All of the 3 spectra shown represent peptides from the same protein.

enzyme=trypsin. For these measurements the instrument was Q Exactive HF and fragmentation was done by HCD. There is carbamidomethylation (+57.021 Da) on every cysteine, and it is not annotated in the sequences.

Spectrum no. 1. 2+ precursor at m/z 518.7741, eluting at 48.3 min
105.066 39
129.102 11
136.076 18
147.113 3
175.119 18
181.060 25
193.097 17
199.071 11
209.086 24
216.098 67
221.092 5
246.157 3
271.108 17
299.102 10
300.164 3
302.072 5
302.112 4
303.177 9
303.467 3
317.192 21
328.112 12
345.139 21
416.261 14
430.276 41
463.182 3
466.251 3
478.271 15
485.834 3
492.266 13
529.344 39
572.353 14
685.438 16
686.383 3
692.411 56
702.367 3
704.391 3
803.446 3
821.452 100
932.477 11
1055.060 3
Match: SQEYVLAAR
Est. probability: 99%
Close rivals: none in contention
Marked peaks:
m/z 175.12: y1
m/z 246.16: y2
m/z 317.19: y3
m/z 430.28: y4
m/z 529.34: y5
m/z 692.41: y6
m/z 821.45: y7
m/z 216.10: b2
m/z 345.14: b3
m/z 300.16: y3-NH3
m/z 803.45: y7-H2O
m/z 932.48: y8-NH3
m/z 466.25: y8-H2O^2+
m/z 199.07: b2-NH3
m/z 328.11: b3-NH3
m/z 136.08: imm. Y

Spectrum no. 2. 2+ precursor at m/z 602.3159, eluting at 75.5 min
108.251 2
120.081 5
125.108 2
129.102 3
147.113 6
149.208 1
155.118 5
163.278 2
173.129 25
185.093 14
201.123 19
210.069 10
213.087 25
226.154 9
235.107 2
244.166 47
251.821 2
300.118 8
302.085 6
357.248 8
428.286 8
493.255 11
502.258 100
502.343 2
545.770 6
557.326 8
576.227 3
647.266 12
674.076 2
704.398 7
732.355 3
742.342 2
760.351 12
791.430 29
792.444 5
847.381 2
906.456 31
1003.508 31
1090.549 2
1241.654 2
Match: LSPDSFEALPK
Est. probability: 99%
Close rivals: none in contention
Marked peaks:
m/z 147.11: y1
m/z 244.17: y2
m/z 357.25: y3
m/z 428.29: y4
m/z 557.33: y5
m/z 704.40: y6
m/z 791.43: y7
m/z 906.46: y8
m/z 1003.51: y9
m/z 502.26: y9^2+
m/z 1090.55: y10
m/z 545.77: y10^2+
m/z 201.12: b2
m/z 847.38: b8
m/z 129.10: y1-H2O
m/z 226.15: y2-H2O
m/z 493.26: y9-H2O^2+
m/z 173.13: a2
m/z 185.09: int. SP
m/z 213.09: int. PD
m/z 235.11: int. SF
m/z 300.12: int. SPD
m/z 576.23: int. PDSFE
m/z 647.27: int. PDSFEA
m/z 120.08: imm. F

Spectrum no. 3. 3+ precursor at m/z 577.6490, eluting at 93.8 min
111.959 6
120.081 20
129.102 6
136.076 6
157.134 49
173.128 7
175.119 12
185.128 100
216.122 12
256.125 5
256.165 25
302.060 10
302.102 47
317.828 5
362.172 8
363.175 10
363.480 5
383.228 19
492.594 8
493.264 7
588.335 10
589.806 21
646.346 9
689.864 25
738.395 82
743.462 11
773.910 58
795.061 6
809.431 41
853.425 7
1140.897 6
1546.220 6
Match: IAAPSLTFVQDAWRR
Est. probability: 99%
Close rivals: none in contention
Marked peaks:
m/z 175.12: y1
m/z 588.34: y4
m/z 589.81: y9^2+
m/z 646.35: y10^2+
m/z 689.86: y11^2+
m/z 738.40: y12^2+
m/z 492.59: y12^3+
m/z 773.91: y13^2+
m/z 809.43: y14^2+
m/z 185.13: b2
m/z 256.17: b3
m/z 157.13: a2
m/z 120.08: imm. F

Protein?
Peptide ABC transporter permease (BSQ49_01070, A0A3S6QMB8, Liquorilactobacillus hordei).

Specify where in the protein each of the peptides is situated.
LSPDSFEALPK (7-17), IAAPSLTFVQDAWRR (26-40), SQEYVLAAR (230-238).

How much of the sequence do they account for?
Out of 341 residues, 35; that is 10%.